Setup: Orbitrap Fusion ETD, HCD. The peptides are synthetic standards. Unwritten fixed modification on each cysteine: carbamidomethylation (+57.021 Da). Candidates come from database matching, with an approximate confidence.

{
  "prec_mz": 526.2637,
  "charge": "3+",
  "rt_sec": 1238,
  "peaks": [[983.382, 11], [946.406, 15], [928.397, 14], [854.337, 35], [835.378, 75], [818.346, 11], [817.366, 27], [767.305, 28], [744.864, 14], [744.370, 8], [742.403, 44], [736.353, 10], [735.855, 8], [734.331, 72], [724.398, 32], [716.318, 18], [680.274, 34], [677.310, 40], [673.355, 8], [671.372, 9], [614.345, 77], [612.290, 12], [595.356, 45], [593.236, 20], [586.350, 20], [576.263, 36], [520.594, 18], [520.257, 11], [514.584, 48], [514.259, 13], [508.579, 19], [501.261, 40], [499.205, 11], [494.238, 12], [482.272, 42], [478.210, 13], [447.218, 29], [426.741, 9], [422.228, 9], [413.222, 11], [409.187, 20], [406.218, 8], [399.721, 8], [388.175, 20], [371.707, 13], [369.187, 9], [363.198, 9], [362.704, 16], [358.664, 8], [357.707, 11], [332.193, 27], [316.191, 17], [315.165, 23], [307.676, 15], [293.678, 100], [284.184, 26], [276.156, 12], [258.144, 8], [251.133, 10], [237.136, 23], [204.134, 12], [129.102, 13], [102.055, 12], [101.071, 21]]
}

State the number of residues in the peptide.
14 residues long.

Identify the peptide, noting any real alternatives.
1. ACRLLQTGTEDQGK	0.99

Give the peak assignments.
101.071 [Q immonium] | 102.055 [E immonium] | 129.102 [y1-H2O+] | 204.134 [y2+] | 251.133 [b4++] | 307.676 [b5++] | 315.165 [y3-NH3+] | 332.193 [y3+] | 358.664 [y7-H2O++] | 362.704 [b6-H2O++] | 371.707 [b6++] | 388.175 [b3+] | 409.187 [y8-H2O++] | 413.222 [b7-H2O++] | 422.228 [b7++] | 447.218 [y4+] | 501.261 [b4+] | 520.257 [precursor-H2O+++] | 520.594 [precursor-H2O+++ isotope] | 576.263 [y5+] | 586.350 [a5+] | 614.345 [b5+] | 673.355 [y12++] | 677.310 [y6+] | 716.318 [y7-H2O+] | 724.398 [b6-H2O+] | 734.331 [y7+] | 742.403 [b6+] | 744.370 [y13-H2O++] | 744.864 [y13-NH3++] | 817.366 [y8-H2O+] | 818.346 [y8-NH3+] | 835.378 [y8+] | 946.406 [y9-NH3+]